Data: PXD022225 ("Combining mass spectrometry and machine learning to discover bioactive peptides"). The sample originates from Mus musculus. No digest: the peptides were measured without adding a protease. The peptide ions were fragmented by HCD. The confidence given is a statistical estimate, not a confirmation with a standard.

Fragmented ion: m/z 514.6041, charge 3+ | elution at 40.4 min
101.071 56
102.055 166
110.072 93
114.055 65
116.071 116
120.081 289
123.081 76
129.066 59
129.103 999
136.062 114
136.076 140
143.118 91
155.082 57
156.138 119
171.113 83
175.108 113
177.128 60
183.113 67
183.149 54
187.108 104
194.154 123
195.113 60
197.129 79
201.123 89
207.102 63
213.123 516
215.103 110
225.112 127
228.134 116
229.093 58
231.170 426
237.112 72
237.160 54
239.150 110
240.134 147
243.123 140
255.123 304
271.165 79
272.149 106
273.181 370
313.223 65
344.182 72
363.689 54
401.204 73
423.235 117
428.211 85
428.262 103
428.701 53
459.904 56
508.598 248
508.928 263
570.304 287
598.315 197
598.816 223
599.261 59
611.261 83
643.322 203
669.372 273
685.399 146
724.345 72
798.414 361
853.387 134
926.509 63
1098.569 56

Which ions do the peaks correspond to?
423.235 (y3 +TRF), 570.304 (y4 +F), 669.372 (y5 +V), 798.414 (y6 +E), 926.509 (y7 +K), 643.322 (y11(2+)), 239.150 (b2-H2O), 240.134 (b2-NH3), 120.081 (b2-H2O(2+)), 599.261 (b6-NH3), 363.689 (b7-H2O(2+)), 428.211 (b8-H2O(2+)), 428.701 (b8-NH3(2+)), 101.071 (a1), 508.598 (p-H2O(3+)), 508.928 (p-NH3(3+)), 229.093 (internal GGN), 102.055 (E immonium)

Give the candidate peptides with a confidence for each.
1. QKGGNMKEVFTRF, 99%

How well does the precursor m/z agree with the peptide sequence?
With a calculated m/z of 514.6013, the error comes to +5.5 ppm.

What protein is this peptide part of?
Creatine kinase B-type (Ckb, Q04447), residues 241 to 253.

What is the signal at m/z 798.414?
mz=798.414; ion=y6; description=the last 6 residues (EVFTRF), charge 1+